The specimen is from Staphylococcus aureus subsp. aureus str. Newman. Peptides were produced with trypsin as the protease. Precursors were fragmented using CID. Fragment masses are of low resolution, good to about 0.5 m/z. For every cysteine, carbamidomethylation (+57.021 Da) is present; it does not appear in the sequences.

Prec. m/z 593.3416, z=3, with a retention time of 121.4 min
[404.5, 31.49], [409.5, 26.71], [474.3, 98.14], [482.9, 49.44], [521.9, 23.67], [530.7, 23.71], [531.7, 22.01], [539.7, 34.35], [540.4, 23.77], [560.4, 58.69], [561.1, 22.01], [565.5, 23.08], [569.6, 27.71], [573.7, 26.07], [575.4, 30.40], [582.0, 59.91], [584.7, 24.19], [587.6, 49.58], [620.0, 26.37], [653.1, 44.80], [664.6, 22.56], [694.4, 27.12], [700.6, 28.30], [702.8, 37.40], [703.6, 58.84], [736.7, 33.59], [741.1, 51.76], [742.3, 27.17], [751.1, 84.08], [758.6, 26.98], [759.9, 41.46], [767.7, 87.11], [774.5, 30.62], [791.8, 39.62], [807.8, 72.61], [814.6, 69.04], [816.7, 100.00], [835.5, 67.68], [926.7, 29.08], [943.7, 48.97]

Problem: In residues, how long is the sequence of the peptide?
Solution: The peptide has 15 residues.

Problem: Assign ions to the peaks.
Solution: 409.5 (b7-H2O++); 482.9 (b8++); 521.9 (y9++); 565.5 (y10++); 569.6 (y5-H2O); 587.6 (y5); 653.1 (b11++); 694.4 (b12-H2O++); 700.6 (y6); 703.6 (b12++); 759.9 (b13++); 814.6 (y7); 816.7 (b14++); 835.5 (b7); 926.7 (y8-NH3); 943.7 (y8)

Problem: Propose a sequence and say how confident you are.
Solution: SIRYESVENLLTLIK
Probability: 0.99